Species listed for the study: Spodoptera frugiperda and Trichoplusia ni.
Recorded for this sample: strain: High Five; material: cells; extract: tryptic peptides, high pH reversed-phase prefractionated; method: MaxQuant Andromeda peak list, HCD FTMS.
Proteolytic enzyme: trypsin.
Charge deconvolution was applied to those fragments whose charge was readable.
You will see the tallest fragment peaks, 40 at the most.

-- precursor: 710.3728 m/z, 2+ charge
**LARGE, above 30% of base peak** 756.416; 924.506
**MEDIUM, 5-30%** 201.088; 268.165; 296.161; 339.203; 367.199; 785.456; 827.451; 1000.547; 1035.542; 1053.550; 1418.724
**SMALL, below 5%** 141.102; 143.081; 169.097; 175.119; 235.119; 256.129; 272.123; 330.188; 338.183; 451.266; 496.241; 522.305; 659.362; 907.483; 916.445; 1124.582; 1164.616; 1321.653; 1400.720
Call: [-17.0265]-QLAAEPAPHALYR
Reliability: 0.99
Intensity explained: 85%; Precursor neutral mass: 1418.731 Da; Order taken from the database: Q1-A3
Marked peaks: y1+ (175.119), y2+ (338.183), y3+ (451.266), y4+ (522.305), y5+ (659.362), y6+ (756.416), y7+ (827.451), y8+ (924.506), y9+ (1053.550), y10+ (1124.582), b3+ (296.161), b4+ (367.199), b5+ (496.241), y8-NH3+ (907.483), y9-H2O+ (1035.542), a3+ (268.165), a4+ (339.203), internal-PA-CO (141.102), internal-AA (143.081), internal-PA (169.097), internal-AE (201.088), internal-PH (235.119), internal-AAE (272.123)